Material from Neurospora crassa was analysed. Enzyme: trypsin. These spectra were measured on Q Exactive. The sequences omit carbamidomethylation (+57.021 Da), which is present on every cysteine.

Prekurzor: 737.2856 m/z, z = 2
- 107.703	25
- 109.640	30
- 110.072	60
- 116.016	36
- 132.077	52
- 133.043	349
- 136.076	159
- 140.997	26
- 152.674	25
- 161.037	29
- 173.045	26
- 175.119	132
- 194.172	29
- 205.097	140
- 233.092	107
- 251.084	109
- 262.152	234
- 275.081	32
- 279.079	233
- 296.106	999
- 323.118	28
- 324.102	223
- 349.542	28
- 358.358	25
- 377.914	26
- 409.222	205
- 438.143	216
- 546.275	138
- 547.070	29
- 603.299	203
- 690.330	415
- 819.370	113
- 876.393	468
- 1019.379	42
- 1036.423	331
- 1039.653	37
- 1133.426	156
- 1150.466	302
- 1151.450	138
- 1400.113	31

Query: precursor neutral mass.
The m/z less the proton mass (1.00728), all multiplied by 2, is 1472.557 Da.

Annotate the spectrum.
* 175.119 = y1+ +R
* 262.152 = y2+ +S
* 409.222 = y3+ +F
* 546.275 = y4+ +H
* 603.299 = y5+ +G
* 690.330 = y6+ +S
* 819.370 = y7+ +E
* 876.393 = y8+ +G
* 1036.423 = y9+ +C
* 1150.466 = y10+ +N
* 324.102 = b2+ +CY
* 438.143 = b3+ +N
* 1133.426 = y10-NH3+
* 133.043 = a1+
* 296.106 = a2+
* 275.081 = int. NC
* 110.072 = imm. H
* 136.076 = imm. Y

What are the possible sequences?
CYNCGESGHFSR
Conf.: 99%